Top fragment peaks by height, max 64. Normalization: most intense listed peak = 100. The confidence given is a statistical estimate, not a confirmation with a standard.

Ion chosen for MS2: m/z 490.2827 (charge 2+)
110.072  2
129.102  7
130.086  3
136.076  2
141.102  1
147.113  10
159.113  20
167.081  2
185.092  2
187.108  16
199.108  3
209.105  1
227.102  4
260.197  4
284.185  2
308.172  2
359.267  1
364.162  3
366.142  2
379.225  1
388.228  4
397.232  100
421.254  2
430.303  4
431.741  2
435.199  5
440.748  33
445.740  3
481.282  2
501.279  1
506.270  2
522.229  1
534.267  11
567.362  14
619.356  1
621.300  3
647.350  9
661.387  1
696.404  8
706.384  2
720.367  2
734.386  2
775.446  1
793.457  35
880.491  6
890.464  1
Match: VSPEHAVLK
Confidence in the match: confident, 99%
Other contenders: none in contention
Modifications: none | Monoisotopic mass: 978.5498 Da | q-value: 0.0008 | Residues whose order the peaks leave open: none
Fragment annotation:
* 110.072 = H immonium
* 129.102 = y(1)-H2O+
* 130.086 = y(1)-NH3+
* 147.113 = y(1)+
* 159.113 = a(2)+
* 167.081 = internal SP-H2O
* 185.092 = internal SP
* 187.108 = b(2)+
* 199.108 = internal PE-CO
* 209.105 = internal HA
* 227.102 = internal PE
* 260.197 = y(2)+
* 284.185 = y(5)++
* 308.172 = internal HAV
* 359.267 = y(3)+
* 364.162 = internal PEH
* 388.228 = y(7)-H2O++
* 397.232 = y(7)++
* 421.254 = internal HAVL
* 430.303 = y(4)+
* 431.741 = y(8)-H2O++
* 435.199 = internal PEHA
* 440.748 = y(8)++
* 481.282 = p-H2O++
* 534.267 = internal PEHAV
* 567.362 = y(5)+
* 621.300 = b(6)+
* 647.350 = internal PEHAVL
* 696.404 = y(6)+
* 720.367 = b(7)+
* 775.446 = y(7)-H2O+
* 793.457 = y(7)+
* 880.491 = y(8)+

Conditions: Recorded for this sample: run type: standard; material: synthetic tryptic peptide pool. Acquisition: HCD on Orbitrap Fusion ETD. No biological sample was used; the peptides were synthesised.